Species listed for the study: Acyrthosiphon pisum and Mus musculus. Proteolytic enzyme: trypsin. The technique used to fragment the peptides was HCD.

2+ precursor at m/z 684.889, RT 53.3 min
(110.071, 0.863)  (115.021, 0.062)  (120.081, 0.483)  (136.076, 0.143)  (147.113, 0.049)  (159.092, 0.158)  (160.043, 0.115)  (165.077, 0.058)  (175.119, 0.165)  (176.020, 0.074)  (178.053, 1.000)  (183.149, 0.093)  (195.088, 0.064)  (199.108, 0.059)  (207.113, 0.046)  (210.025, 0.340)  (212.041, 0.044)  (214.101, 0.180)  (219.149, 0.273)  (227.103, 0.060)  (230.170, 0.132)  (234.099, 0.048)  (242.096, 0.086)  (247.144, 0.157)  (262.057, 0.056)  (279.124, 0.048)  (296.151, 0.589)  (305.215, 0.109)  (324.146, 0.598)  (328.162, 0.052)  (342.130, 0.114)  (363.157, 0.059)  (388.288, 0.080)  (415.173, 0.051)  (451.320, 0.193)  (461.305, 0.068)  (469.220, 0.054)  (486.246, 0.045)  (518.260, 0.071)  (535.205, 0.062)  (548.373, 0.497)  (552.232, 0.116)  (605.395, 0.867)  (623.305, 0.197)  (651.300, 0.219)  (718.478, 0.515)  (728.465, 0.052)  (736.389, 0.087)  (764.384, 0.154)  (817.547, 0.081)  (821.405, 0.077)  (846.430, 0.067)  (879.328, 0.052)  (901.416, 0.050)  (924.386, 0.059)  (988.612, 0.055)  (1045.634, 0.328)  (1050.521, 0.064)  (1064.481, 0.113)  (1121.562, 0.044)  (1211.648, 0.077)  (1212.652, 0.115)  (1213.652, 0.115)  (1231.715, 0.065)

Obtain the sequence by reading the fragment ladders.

A neutral mass of 1367.763 Da follows from the precursor at m/z 684.889 with charge 2+.

y fragments, read from the C-terminus, starting with one water and one proton (19.018):
y1 451.320: +432.302 = K(+304.21)
y2 548.373: +97.053 = P
y3 605.395: +57.022 = G
y4 718.478: +113.083 = L/I
y5 817.547: +99.069 = V
y7 988.612: +171.065 = a gap that fits G + N (order open)
y8 1045.634: +57.022 = G
y9 1231.715: +186.081 = W
Last y ion to MH+: 137.06 = H

b ladder as read from the N-terminus, with a proton (1.007) as the base:
b2 324.146: +323.139 = a gap that fits H + W (order open)
b(n) 552.232: +228.086 = a gap that fits M + P, or N + N (order open)
b(n) 651.300: +99.068 = V
b(n) 764.384: +113.084 = L/I
b(n) 821.405: +57.021 = G
Taking water and the last b ion from MH+ leaves 529.36 = a gap that fits K(+304.21) + P (order open)

Result: HWG[171.065 Da]VLGPK[+304.2071], incomplete where a mass is shown. I and L are not distinguished.

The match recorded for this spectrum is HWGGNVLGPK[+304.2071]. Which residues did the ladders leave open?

- GN: calculated 171.064, observed 171.065
The peptide's calculated mass is 1367.763 Da.

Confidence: confident
Peak identities: y_1 at 451.320, y_2 at 548.373, y_3 at 605.395, y_4 at 718.478, y_5 at 817.547, y_7 at 988.612, y_8 at 1045.634, y_9 at 1231.715, b_2 at 324.146, b_5 at 552.232, b_6 at 651.300, b_7 at 764.384, b_8 at 821.405, b_3-H2O at 363.157, b_5-NH3 at 535.205, a_2 at 296.151, a_6 at 623.305, a_7 at 736.389, internal GGNV at 328.162, internal WGGN at 415.173, Imm-H at 110.071, Imm-W at 159.092, tag ion at 305.215